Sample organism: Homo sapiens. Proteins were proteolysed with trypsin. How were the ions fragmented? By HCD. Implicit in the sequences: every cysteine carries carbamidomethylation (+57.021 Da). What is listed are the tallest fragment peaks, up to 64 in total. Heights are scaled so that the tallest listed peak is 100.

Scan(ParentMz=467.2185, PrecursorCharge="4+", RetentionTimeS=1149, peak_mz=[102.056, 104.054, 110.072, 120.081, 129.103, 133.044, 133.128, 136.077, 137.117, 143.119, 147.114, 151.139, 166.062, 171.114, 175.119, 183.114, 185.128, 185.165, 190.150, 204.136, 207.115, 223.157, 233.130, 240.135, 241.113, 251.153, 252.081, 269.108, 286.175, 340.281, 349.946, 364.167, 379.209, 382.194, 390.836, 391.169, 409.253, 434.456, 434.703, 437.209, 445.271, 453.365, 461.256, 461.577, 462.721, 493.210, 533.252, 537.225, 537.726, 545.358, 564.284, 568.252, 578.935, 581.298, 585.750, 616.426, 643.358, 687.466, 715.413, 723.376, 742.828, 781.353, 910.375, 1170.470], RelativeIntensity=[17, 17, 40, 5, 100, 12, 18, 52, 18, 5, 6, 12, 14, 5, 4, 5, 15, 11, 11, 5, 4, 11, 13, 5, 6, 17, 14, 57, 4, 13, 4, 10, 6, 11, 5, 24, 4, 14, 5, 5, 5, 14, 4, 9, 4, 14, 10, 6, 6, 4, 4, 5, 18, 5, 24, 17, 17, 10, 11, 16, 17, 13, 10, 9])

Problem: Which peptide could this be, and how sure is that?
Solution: MHIGEKPYECKECGK - 90% / MHIGEKPYKCEECGK - 5%
Another sequence also explains some of the peaks.

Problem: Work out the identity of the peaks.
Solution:
immonium E	102.06
immonium M	104.05
immonium H	110.07
y_1-H2O	129.10
immonium C(cam)	133.04
immonium Y	136.08
internal IG-CO	143.12
y_1	147.11
internal IG	171.11
y_2	204.14
internal HI-CO	223.16
a_2	241.11
internal HI	251.15
b_2	269.11
y_3	364.17
b_3	382.19
y_9^3	390.84
y_6^2	391.17
y_14^4	434.46
y_14^4 M+1	434.70
y_4	493.21
y_13^3	533.25
y_8^2	537.23
y_8^2 M+1	537.73
b_5	568.25
y_14^3	578.94
y_9^2	585.75
y_12^2	742.83
y_7	910.38
y_9	1170.47